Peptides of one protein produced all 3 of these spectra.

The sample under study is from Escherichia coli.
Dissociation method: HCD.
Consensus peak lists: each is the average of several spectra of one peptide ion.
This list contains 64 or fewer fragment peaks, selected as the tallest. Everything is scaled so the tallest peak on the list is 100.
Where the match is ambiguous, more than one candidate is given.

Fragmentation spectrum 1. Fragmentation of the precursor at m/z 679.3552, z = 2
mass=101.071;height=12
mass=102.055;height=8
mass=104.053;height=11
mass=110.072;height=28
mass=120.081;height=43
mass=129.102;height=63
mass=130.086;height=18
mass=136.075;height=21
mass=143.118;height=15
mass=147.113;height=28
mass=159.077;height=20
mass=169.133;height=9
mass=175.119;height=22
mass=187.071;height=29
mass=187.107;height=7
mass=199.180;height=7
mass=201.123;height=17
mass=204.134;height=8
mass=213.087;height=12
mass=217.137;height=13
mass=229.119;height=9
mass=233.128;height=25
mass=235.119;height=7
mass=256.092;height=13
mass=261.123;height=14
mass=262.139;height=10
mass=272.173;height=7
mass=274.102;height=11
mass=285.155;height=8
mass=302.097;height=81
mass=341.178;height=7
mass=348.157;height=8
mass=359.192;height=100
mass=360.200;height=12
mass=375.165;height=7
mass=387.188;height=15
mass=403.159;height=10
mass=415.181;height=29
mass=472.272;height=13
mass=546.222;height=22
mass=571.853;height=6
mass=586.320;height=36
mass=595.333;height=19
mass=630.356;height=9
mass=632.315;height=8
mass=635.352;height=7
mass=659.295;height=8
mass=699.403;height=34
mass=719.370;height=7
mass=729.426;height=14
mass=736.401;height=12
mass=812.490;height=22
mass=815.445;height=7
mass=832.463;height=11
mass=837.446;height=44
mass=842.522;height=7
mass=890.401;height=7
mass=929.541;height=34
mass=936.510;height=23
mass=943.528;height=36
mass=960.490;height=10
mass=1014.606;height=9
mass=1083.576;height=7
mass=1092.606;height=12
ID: DADIMIIGGIPDK
Assignment confidence: 99%
Fragment annotation: 104.05 imm(M) | 129.10 y1-H2O+ | 130.09 y1-NH3+ | 147.11 y1+ | 159.08 a2+ | 187.07 b2+ | 201.12 int. DI-CO | 213.09 int. PD | 229.12 int. DI | 262.14 y2+ | 274.10 a3+ | 302.10 b3+ | 341.18 y3-H2O+ | 359.19 y3+ | 360.20 y3+ isotope | 387.19 a4+ | 415.18 b4+ | 472.27 y4+ | 546.22 b5+ | 586.32 y6+ | 699.40 y7+ | 812.49 y8+ | 943.53 y9+

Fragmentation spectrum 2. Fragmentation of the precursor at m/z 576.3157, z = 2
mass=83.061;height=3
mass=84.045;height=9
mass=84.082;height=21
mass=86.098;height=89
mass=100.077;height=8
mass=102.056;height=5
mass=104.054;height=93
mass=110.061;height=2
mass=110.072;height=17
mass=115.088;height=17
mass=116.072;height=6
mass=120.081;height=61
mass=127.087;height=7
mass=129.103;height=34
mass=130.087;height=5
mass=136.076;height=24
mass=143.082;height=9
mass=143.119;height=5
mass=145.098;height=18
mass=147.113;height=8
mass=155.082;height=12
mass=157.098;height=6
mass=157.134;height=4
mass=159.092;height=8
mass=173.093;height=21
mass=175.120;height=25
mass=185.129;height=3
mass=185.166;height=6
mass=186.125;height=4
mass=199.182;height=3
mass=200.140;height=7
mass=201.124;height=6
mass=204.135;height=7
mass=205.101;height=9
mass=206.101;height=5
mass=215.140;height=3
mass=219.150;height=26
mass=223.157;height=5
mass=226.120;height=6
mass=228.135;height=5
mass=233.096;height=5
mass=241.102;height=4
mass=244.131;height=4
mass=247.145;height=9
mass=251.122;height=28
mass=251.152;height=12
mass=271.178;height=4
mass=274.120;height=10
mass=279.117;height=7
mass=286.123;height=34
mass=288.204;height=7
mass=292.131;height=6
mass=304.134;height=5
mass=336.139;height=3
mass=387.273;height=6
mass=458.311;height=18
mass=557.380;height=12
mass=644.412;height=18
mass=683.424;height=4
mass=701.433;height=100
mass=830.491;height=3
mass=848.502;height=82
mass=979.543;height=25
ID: ATMFGSVAVIR
Assignment confidence: 99%
Fragment annotation: 86.10 imm(L/I) | 104.05 imm(M) | 120.08 imm(F) | 145.10 a2+ | 155.08 b2-H2O+ | 173.09 b2+ | 175.12 y1+ | 205.10 int. FG | 226.12 int. GSV-H2O | 233.10 int. TM | 244.13 int. GSV | 251.12 int. MF-CO | 271.18 y2-NH3+ | 274.12 int. FGS-H2O | 279.12 int. MF | 286.12 b3-H2O+ | 288.20 y2+ | 292.13 int. FGS | 304.13 b3+ | 336.14 int. MFG | 387.27 y3+ | 458.31 y4+ | 557.38 y5+ | 644.41 y6+ | 683.42 y7-H2O+ | 701.43 y7+ | 830.49 y8-H2O+ | 848.50 y8+ | 979.54 y9+

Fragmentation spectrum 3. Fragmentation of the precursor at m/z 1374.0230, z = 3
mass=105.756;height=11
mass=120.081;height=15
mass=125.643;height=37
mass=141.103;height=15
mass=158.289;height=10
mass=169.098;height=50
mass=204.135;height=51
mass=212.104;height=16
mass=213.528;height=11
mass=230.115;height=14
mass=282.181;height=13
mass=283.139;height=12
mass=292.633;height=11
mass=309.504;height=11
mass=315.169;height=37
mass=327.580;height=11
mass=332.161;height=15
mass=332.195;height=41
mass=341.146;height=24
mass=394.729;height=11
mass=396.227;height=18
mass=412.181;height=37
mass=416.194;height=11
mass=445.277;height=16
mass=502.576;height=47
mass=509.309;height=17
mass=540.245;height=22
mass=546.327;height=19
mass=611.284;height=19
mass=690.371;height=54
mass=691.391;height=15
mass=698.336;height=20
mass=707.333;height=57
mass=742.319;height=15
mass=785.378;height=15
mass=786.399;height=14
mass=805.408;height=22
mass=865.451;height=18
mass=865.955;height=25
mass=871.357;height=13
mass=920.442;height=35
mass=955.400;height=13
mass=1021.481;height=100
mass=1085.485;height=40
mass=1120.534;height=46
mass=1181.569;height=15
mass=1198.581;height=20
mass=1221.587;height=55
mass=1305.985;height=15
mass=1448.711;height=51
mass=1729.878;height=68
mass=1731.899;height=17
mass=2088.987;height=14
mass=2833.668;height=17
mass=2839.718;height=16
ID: APNEAQMETLLNTVGFIGAQTGFPAINLTVTDDGSTIQGK
Assignment confidence: 99%
Fragment annotation: 120.08 imm(F) | 141.10 a2+ | 169.10 b2+ | 204.14 y2+ | 212.10 int. PN | 230.12 int. QT | 282.18 int. PAI | 283.14 b3+ | 315.17 y3-NH3+ | 332.20 y3+ | 341.15 int. PNE | 396.23 int. PAIN | 412.18 b4+ | 445.28 y4+ | 509.31 int. PAINL | 540.25 int. PNEAQ | 546.33 y5+ | 611.28 b6+ | 690.37 y7+ | 742.32 b7+ | 805.41 y8+ | 865.45 y17++ | 865.96 y17++ isotope | 871.36 b8+ | 920.44 y9+ | 955.40 b9-NH3+ | 1021.48 y10+ | 1085.49 b10+ | 1120.53 y11+ | 1181.57 b11-NH3+ | 1198.58 b11+ | 1221.59 y12+ | 1448.71 y14+ | 1729.88 y17+

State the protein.
Cyclic di-GMP-binding protein (bcsB, P37652).

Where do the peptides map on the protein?
APNEAQMETLLNTVGFIGAQTGFPAINLTVTDDGSTIQGK (558-597), DADIMIIGGIPDK (598-610), ATMFGSVAVIR (702-712).

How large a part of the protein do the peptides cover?
Residues covered: 64; residues in the protein: 779; coverage: 8%.